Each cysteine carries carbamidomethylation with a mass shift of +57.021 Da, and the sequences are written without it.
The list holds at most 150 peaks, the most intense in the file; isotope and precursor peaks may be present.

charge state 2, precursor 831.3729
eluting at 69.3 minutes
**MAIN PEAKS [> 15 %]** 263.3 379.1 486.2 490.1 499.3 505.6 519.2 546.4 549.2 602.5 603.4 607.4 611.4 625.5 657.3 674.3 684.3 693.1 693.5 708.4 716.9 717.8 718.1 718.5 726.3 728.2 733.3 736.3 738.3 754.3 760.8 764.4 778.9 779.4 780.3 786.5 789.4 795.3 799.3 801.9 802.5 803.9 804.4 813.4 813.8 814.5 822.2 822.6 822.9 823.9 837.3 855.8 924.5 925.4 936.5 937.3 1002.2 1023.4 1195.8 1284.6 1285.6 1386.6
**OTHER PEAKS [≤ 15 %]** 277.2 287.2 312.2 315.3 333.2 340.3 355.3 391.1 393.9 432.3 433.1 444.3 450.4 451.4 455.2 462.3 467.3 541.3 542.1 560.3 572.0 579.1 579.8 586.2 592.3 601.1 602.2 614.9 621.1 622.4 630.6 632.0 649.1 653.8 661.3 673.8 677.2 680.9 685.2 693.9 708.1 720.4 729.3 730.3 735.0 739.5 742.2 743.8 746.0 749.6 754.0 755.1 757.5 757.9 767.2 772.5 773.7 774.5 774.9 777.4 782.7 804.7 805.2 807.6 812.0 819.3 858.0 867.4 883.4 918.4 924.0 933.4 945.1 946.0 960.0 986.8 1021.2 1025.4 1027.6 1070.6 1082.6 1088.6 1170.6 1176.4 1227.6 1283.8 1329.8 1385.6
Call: YITGGFVSEEEAGM[+15.9949]R
Reliability: 0.99
Modifications: oxidation on M14
Elemental formula: C71H108N18O26S
Precursor error: -5.4 ppm
Intensity explained: 16%
Bond coverage: 11 of 14
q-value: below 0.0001
Protein's organism: Prymnesium parvum
Neutral mass: 1660.731 Da
Residues whose order the peaks leave open: Y1-I2, G13-R15
Ions assigned: 822.6 [prec-H2O 2+]; 693.1 [y(13) 2+]; 924.5 [y(8)]; 1023.4 [y(9)]; 379.1 [y(3)]; 738.3 [b(7)]; 925.4 [y(8) iso1]; 1284.6 [y(12)]; 708.4 [y(6)]; 837.3 [y(7)]; 450.4 [y(4)]; 1227.6 [y(11)]; 277.2 [b(2)]; 1385.6 [y(13)]; 739.5 [b(7) iso1]; 579.1 [y(5)]; 1170.6 [y(10)]

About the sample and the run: This one is from Prymnesium parvum. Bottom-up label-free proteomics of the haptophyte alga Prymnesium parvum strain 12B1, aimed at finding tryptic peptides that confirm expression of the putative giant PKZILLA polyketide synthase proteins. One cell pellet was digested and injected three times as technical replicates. The digesting enzyme was trypsin. Fragmentation was carried out by CID, with Orbitrap Fusion as the instrument. Fragments were measured at unit resolution, so match them within 0.5 m/z.